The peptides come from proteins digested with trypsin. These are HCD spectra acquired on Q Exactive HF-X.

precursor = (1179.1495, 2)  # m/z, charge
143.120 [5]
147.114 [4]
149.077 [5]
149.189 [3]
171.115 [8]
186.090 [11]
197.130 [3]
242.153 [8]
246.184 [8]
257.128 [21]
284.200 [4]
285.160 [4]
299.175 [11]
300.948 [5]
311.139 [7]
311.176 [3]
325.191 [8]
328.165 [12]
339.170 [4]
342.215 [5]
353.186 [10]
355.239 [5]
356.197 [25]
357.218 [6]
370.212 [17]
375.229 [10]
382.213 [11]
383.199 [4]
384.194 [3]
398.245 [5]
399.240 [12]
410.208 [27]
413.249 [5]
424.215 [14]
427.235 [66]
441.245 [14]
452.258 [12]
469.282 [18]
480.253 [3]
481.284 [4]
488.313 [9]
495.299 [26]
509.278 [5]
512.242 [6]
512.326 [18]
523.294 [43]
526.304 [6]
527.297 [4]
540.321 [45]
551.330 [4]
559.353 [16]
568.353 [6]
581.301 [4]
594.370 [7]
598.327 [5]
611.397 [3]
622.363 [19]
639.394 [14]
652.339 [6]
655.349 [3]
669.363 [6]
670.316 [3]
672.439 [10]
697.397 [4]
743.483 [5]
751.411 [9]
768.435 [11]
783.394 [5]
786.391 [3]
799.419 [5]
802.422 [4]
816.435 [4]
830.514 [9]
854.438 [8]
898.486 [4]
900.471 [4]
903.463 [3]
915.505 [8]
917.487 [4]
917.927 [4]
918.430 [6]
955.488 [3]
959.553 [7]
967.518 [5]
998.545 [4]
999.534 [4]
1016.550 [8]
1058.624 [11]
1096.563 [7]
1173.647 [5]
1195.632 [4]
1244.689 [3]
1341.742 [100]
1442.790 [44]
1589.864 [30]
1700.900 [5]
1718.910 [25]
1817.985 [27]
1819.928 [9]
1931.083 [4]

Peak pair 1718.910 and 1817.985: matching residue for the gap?
The residue mass of valine (V) is 99.068, which matches the gap of 99.075.

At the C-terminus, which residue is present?
Lysine, K.

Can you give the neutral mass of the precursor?
Evaluating 2 × (m/z − 1.00728) gives 2356.284 Da.

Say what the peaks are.
y1 147.11; y2 246.18; y3 375.23; y4 488.31; y5 559.35; y6 672.44; y7 743.48; y8 830.51; y9 959.55; y10 1058.62; y11 1173.65; y12 1244.69; y13 1341.74; y14 1442.79; y15 1589.86; y16 1718.91; y17 1817.99; b2 171.12; b3 242.15; b4 356.20; b5 427.24; b6 540.32; b7 639.39; b8 768.44; b9 915.51; b10 1016.55; y3-H2O 357.22; y16-H2O 1700.90; b4-NH3 339.17; b5-NH3 410.21; b6-NH3 523.29; b7-NH3 622.36; b8-NH3 751.41; b9-NH3 898.49; b10-H2O 998.55; b10-NH3 999.53; a2 143.12; a5 399.24; a6 512.33; a7 611.40; internal AN 186.09; internal ANA 257.13; internal AIV 284.20; internal VAN 285.16; internal NAI 299.18; internal ANAI 370.21; internal PADV 383.20; internal NAIV 398.25; internal PADVE 512.24

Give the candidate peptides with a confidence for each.
  AVANAIVEFTPADVESALALEVK, very high

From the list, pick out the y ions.
y1, y2, y3, y4, y5, y6, y7, y8, y9, y10, y11, y12, y13, y14, y15, y16 and y17.

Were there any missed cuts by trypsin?
None were missed.